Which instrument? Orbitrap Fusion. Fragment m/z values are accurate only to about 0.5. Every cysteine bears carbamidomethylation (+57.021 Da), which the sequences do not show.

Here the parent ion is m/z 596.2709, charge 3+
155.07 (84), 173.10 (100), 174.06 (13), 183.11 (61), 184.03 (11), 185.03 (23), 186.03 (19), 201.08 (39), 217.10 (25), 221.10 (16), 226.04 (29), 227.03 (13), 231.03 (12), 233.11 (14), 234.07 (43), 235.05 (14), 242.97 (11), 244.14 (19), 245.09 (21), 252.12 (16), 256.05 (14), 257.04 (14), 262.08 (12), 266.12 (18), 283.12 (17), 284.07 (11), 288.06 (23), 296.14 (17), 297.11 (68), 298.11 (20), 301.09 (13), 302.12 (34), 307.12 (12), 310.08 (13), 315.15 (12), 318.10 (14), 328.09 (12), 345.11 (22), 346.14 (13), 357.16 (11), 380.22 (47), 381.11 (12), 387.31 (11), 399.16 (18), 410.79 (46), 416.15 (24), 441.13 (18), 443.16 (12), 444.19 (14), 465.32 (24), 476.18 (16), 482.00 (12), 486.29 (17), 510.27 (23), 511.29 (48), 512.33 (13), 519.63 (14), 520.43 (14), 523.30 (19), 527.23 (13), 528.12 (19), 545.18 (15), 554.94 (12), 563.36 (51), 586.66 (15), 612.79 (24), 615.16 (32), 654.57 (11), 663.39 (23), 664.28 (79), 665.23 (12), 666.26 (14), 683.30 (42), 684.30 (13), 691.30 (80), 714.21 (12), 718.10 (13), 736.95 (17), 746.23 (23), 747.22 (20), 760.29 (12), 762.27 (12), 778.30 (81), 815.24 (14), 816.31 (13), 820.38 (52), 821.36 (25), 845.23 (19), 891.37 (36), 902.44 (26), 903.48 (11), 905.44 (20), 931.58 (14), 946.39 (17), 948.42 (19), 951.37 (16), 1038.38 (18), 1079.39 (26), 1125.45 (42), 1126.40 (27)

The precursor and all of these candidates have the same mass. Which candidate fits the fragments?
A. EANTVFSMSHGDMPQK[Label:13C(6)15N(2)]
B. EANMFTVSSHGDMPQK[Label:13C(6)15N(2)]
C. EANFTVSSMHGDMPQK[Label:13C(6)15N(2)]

C (EANFTVSSMHGDMPQK[Label:13C(6)15N(2)]).

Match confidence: 0.99
Labelled peaks: y1 (155.07) | a2 (173.10) | b2-H2O (183.11) | b2 (201.08) | y2-NH3 (266.12) | y2 (283.12) | b3-H2O (297.11) | b3 (315.15) | y3 (380.22) | y3 isotope (381.11) | y7 2+ (410.79) | b4-H2O (444.19) | y8 2+ (476.18) | y4 (511.29) | y4 isotope (512.33) | y9 2+ (519.63) | b5-H2O (545.18) | y10 2+ (563.36) | y11 2+ (612.79) | y12 2+ (663.39) | y6-NH3 (666.26) | y6 (683.30) | y6 isotope (684.30) | y13 2+ (736.95) | y7 (820.38) | y7 isotope (821.36) | y8 (951.37) | y9 (1038.38) | y10 (1125.45) | y10 isotope (1126.40)